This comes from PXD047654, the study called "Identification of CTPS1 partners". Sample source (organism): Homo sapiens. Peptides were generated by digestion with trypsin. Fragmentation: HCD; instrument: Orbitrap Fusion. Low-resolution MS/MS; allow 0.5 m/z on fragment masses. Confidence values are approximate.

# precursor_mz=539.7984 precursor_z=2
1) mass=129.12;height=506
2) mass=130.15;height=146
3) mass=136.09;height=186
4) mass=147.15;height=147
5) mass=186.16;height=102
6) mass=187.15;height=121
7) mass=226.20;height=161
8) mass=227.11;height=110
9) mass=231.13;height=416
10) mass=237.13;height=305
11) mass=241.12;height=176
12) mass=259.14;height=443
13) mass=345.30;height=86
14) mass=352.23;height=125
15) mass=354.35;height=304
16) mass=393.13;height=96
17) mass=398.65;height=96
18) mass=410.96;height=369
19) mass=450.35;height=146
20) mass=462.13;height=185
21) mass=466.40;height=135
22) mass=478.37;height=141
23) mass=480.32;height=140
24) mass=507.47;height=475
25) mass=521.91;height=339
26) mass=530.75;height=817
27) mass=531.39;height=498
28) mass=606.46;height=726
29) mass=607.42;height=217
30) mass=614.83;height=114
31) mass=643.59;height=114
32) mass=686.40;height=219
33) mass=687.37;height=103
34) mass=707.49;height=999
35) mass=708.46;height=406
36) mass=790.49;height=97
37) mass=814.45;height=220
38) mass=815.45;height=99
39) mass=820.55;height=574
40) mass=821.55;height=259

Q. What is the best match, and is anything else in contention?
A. EELTGVRFK
Est. probability: 99%
Other possibilities: n/a

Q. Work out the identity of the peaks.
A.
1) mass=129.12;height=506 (y1-H2O)
2) mass=130.15;height=146 (?)
3) mass=136.09;height=186 (?)
4) mass=147.15;height=147 (y1)
5) mass=186.16;height=102 (?)
6) mass=187.15;height=121 (?)
7) mass=226.20;height=161 (?)
8) mass=227.11;height=110 (?)
9) mass=231.13;height=416 (a2)
10) mass=237.13;height=305 (?)
11) mass=241.12;height=176 (b2-H2O)
12) mass=259.14;height=443 (b2)
13) mass=345.30;height=86 (?)
14) mass=352.23;height=125 (?)
15) mass=354.35;height=304 (y6(2+))
16) mass=393.13;height=96 (?)
17) mass=398.65;height=96 (?)
18) mass=410.96;height=369 (y7(2+))
19) mass=450.35;height=146 (y3)
20) mass=462.13;height=185 (?)
21) mass=466.40;height=135 (?)
22) mass=478.37;height=141 (?)
23) mass=480.32;height=140 (?)
24) mass=507.47;height=475 (?)
25) mass=521.91;height=339 (?)
26) mass=530.75;height=817 (p-H2O(2+))
27) mass=531.39;height=498 (?)
28) mass=606.46;height=726 (y5)
29) mass=607.42;height=217 (y5 iso1)
30) mass=614.83;height=114 (?)
31) mass=643.59;height=114 (?)
32) mass=686.40;height=219 (?)
33) mass=687.37;height=103 (?)
34) mass=707.49;height=999 (y6)
35) mass=708.46;height=406 (y6 iso1)
36) mass=790.49;height=97 (?)
37) mass=814.45;height=220 (?)
38) mass=815.45;height=99 (?)
39) mass=820.55;height=574 (y7)
40) mass=821.55;height=259 (y7 iso1)